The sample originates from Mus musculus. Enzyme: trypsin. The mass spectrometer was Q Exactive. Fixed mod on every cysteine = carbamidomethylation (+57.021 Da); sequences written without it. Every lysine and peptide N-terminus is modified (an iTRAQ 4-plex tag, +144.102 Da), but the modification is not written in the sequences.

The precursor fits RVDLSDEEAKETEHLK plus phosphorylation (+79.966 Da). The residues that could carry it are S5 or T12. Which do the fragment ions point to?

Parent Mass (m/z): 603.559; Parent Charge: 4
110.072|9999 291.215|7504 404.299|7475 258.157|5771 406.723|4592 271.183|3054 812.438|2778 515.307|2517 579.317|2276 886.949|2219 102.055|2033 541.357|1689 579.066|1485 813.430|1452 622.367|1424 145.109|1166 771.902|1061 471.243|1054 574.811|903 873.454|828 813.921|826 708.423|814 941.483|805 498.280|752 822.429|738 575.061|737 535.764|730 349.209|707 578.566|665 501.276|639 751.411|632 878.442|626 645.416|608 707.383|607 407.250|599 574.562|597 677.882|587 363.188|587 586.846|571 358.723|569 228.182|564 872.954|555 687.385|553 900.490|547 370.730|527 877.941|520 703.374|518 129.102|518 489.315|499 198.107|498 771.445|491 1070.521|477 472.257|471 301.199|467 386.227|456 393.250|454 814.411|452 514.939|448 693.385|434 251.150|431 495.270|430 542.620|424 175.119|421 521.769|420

The residue carrying it is S5: RVDLS(ph)DEEAKETEHLK. Ion evidence (y10+++ at 501.276, y8++ at 622.367 and y10++ at 751.411) fits S5, not T12.

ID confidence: 99%
Annotation:
- 110.072: H immonium
- 291.215: y1+
- 404.299: y2+
- 258.157: b3++
- 406.723: b6-H3PO4++
- 271.183: y3++
- 812.438: b6-H3PO4+
- 515.307: b3+
- 579.317: prec-H3PO4++++ M+1
- 886.949: b13-H3PO4++
- 102.055: E immonium
- 541.357: y3+
- 579.066: prec-H3PO4++++
- 622.367: y8++
- 145.109: intact tag
- 771.902: b11-H3PO4++
- 471.243: b7-H3PO4++
- 941.483: b7-H3PO4+
- 498.280: b3-NH3+
- 822.429: b12-H3PO4++
- 535.764: b8-H3PO4++
- 349.209: b5-H3PO4++
- 501.276: y10+++
- 751.411: y10++
- 707.383: b10-H3PO4++
- 677.882: y9-H2O++
- 586.846: y7++
- 900.490: y6+
- 771.445: y5+
- 1070.521: b8-H3PO4+
- 386.227: y5++
- 251.150: internal HL